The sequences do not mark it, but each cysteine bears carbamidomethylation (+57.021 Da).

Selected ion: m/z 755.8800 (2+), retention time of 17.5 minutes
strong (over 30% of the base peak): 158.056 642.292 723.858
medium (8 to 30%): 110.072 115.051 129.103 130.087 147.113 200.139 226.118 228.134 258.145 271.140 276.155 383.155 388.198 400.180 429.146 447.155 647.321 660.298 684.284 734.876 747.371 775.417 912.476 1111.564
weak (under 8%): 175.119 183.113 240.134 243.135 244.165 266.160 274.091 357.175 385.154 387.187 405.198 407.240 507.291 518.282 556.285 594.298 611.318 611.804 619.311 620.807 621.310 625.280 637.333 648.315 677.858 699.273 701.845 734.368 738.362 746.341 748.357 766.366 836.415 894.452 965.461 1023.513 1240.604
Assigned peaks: 147.113: y1 | 276.155: y2 | 405.198: y3 | 518.282: y4 | 647.321: y5 | 775.417: y6 | 912.476: y7 | 1111.564: y9 | 556.285: y9^2 | 1240.604: y10 | 620.807: y10^2 | 158.056: b1 | 271.140: b2 | 400.180: b3 | 129.103: y1-H2O | 130.087: y1-NH3 | 258.145: y2-H2O | 387.187: y3-H2O | 894.452: y7-H2O | 1023.513: y8-NH3 | 611.804: y10-H2O^2 | 383.155: b3-NH3 | 747.371: precursor-NH3^2 | 110.072: H immonium
Candidate: [Carbamyl]-NLEAQHKELEEK - 0.99
PTMs: carbamylation on the N-terminus | Calculated mass: 1509.7423 Da | Precursor mass error: +2.1 ppm | Source protein: Septin-7 (SEPTIN7, Q16181) | Species: Homo sapiens | Observed mass: 1509.745 Da | Stretches of unproven order: A4-Q5

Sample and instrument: Species: Homo sapiens. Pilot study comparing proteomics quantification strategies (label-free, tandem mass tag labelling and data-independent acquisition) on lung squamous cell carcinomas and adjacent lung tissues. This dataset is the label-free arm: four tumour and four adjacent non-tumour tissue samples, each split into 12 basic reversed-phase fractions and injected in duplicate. Recorded for this sample: material: lung tissue; clinical group: adjacent non-tumor lung; method: label-free LC-MS/MS, Q Exactive, basic reversed-phase fractionation; fraction: bRPLC fraction 03. Cleaved with trypsin. Fragmentation was done with HCD.